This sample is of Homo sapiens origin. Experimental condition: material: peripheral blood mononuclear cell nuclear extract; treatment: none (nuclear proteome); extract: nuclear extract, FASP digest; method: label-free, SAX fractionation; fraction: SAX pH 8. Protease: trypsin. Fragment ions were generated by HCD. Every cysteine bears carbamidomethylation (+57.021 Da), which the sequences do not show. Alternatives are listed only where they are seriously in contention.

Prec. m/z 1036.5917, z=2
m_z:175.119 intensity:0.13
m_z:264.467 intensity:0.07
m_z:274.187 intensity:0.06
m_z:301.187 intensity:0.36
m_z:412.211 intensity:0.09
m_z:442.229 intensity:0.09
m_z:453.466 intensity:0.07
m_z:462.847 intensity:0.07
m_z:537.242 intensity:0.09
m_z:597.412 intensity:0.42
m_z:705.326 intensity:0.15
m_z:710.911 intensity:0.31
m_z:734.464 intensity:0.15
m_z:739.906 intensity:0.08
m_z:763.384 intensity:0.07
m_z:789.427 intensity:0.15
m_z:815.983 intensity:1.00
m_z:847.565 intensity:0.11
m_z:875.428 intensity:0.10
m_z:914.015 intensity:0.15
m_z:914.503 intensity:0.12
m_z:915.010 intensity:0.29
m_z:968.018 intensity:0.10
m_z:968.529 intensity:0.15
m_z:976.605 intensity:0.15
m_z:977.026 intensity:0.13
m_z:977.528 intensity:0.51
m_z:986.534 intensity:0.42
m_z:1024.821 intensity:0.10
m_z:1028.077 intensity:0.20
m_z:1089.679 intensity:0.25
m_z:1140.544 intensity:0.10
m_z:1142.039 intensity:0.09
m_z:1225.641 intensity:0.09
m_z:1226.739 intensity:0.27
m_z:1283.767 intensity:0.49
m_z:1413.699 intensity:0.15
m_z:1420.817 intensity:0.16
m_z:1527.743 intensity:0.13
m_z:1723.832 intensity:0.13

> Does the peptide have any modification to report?
Negative.

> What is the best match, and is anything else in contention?
VINDPIHGHIELHPLLVR (99%)

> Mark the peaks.
175.119	y1
274.187	y2
597.412	y5
734.464	y6
847.565	y7
976.605	y8
1089.679	y9
1226.739	y10
1283.767	y11
1420.817	y12
710.911	y12++
815.983	y14++
442.229	b4
789.427	b7
1225.641	b11
1028.077	prec-NH3++